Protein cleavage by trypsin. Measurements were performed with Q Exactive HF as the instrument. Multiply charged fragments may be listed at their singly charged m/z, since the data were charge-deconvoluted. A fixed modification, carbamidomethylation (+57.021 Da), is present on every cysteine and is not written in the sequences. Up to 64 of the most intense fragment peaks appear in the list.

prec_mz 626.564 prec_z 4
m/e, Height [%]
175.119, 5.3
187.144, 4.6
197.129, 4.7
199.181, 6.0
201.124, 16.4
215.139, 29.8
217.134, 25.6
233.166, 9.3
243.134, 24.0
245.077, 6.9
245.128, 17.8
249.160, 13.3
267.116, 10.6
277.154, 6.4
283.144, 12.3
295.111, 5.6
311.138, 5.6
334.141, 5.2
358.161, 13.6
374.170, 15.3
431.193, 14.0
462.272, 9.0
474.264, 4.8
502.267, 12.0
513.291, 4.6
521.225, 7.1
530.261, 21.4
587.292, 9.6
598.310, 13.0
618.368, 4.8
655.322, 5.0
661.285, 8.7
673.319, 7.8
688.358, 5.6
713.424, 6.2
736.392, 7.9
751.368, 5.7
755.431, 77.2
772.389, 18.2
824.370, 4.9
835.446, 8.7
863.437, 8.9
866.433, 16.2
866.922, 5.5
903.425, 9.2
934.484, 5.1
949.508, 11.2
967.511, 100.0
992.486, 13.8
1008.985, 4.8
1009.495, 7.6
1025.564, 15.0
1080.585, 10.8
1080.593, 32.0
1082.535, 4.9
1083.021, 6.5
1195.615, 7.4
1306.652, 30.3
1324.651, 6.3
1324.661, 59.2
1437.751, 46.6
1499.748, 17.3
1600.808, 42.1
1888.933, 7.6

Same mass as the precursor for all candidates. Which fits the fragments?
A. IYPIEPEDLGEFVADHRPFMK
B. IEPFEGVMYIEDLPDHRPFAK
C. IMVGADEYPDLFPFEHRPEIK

B. b and y ions that find a matching peak: 2 for A, 17 for B and 4 for C.

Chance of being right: 99%
Peaks accounted for: y_8 (967.51) | y_6 (755.43) | y_11 (1324.66) | y_12 (1437.75) | y_13 (1600.81) | y_9 (1080.59) | y_11-H2O (1306.65) | a_2 (215.14) | internal PF-CO (217.13) | b_2 (243.13) | internal PFEGV (530.26) | b_7 (772.39) | internal PF (245.13) | y_2-NH3 (201.12) | y_14++ (866.43) | internal EPF (374.17) | internal PFEG (431.19) | internal IED (358.16) | internal YI-CO (249.16) | y_10++ (598.31) | y_8-H2O (949.51) | internal MY-CO (267.12) | b_8 (903.43) | y_4 (462.27) | b_6 (673.32) | y_17++ isotope (1009.50) | y_10 (1195.62) | internal YIED (521.23) | internal ED (245.08) | internal YI (277.15) | internal MY (295.11) | internal FEG (334.14) | y_18++ (1082.54) | y_5 (618.37) | y_17++ (1008.99)